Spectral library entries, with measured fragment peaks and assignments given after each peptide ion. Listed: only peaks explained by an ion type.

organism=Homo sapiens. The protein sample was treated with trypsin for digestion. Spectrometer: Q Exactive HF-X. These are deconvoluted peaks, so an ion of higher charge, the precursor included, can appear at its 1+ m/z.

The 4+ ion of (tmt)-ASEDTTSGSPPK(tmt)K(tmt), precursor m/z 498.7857
102.055	6	imm(E)
157.097	7	SP-CO internal
167.081	4	SP-H2O internal
185.092	5	SP internal
230.170	44	tag ion
273.213	4	a1
301.207	11	b1
367.270	4	y2^2
376.276	16	y1
388.239	8	b2
489.289	7	a3
517.282	21	b3
632.308	54	b4
715.346	14	b5-H2O
733.357	11	b5
816.393	10	b6-H2O
830.586	51	y3
927.639	100	y4
1014.671	20	y5
1071.693	31	y6
1158.725	41	y7
1259.774	7	y8
Confidence: 99%

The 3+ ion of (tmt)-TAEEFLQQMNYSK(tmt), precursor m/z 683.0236
101.071	24	imm(Q)
104.053	8	imm(M)
120.081	47	imm(F)
136.076	17	imm(Y)
230.171	93	tag ion
331.218	6	b1
376.277	43	y1
402.255	7	b2
463.309	54	y2
531.299	21	b3
626.373	29	y3
632.347	11	a4
660.343	100	b4
723.389	7	y4-NH3
740.417	32	y4
779.416	20	a5
807.411	100	b5
871.454	13	y5
892.502	6	a6
920.496	17	b6
1048.555	16	b7
Confidence: 99%

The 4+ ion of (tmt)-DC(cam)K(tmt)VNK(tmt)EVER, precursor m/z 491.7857
112.087	2	imm(R-NH3)
158.092	2	y1-NH3
175.119	14	y1
230.170	9	tag ion
345.197	4	b1
403.230	2	y3
862.486	3	b3
961.553	2	b4
1003.575	1	y6
1075.595	1	b5
1404.859	1	a6
1432.854	5	b6
1533.901	4	a7
1561.897	12	b7
1619.930	6	y9
1632.969	3	a8
1660.967	4	b8
1964.121	100	parent
Confidence: 99%

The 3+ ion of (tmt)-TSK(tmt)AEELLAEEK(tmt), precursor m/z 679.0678
102.055	4	imm(E)
230.170	58	tag ion
303.222	3	a1
331.218	9	b1
376.276	22	y1
505.319	10	y2
634.361	10	y3
705.398	18	y4
747.514	3	a3
818.485	9	y5
846.546	3	b4
947.592	4	a5
975.587	12	b5
1060.604	4	y7
1076.635	11	a6
1104.630	38	b6
1189.721	11	a7
1217.714	32	b7
1302.803	3	a8
1330.799	20	b8
1401.836	10	b9
1530.879	5	b10
2035.187	100	parent
Confidence: 99%

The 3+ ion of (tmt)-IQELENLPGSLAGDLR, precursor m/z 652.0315
102.055	15	imm(E)
175.119	22	y1
224.103	7	PGS-H2O internal
230.170	48	tag ion
242.114	14	PGS internal
244.093	7	AGD internal
288.203	86	y2
315.259	6	a1
343.254	16	b1
355.197	6	LPGS internal
460.251	6	y4
471.313	21	b2
531.289	15	y5
572.362	6	a3
600.356	60	b3
644.373	7	y6
713.441	39	b4
731.406	19	y7
788.426	29	y8
814.488	7	a5
842.483	49	b5
885.479	100	y9
928.532	10	a6
956.526	68	b6
1069.611	7	b7
Confidence: 99%